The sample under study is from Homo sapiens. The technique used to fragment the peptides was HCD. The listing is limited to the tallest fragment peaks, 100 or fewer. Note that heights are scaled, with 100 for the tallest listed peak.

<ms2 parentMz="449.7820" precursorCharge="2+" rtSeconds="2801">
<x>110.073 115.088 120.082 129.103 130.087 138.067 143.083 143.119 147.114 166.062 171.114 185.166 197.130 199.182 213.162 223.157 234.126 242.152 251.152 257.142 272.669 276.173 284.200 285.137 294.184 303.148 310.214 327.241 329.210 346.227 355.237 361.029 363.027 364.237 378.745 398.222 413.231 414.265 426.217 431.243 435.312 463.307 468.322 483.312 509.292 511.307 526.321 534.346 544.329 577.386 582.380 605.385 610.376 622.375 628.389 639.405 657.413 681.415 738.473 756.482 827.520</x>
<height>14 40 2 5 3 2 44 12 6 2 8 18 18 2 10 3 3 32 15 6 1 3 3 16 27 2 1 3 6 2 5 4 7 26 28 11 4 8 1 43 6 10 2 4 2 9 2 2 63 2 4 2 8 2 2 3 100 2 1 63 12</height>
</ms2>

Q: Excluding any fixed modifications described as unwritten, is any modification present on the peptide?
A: Modifications to report: none.

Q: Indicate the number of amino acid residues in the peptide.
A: 8 residues in total.

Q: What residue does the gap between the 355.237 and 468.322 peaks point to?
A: The residue matching the gap of 113.085 is leucine or isoleucine (L/I), residue mass 113.084.

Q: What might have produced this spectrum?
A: AAVLLHFK
Probability correct: 0.99

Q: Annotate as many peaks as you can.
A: H immonium 110.07, a2 115.09, F immonium 120.08, y1-H2O 129.10, y1-NH3 130.09, b2 143.08, int AV-CO 143.12, y1 147.11, int AV 171.11, int VL-CO 185.17, int VL 213.16, int LH-CO 223.16, b3 242.15, int LH 251.15, int HF-CO 257.14, y4++ 272.67, y2-H2O 276.17, int AVL 284.20, int HF 285.14, y2 294.18, a4 327.24, y5++ 329.21, b4 355.24, int LLH 364.24, y6++ 378.75, int LHF 398.22, y3-H2O 413.23, y7++ 414.27, y3 431.24, int VLLH 463.31, b5 468.32, int LLHF 511.31, y4-H2O 526.32, y4 544.33, a6 577.39, b6 605.39, y5 657.41, y6 756.48, y7 827.52

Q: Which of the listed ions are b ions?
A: b2, b3, b4, b5 and b6.

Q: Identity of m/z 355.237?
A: Ion b4 is the peak at m/z 355.237: the first 4 residues (AAVL), charge 1+.

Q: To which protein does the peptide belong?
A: Exocyst complex component 5 (EXOC5, O00471), residues 216 to 223.

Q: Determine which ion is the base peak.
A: m/z 657.413 is assigned as y5, that is, the last 5 residues (LLHFK), charge 1+.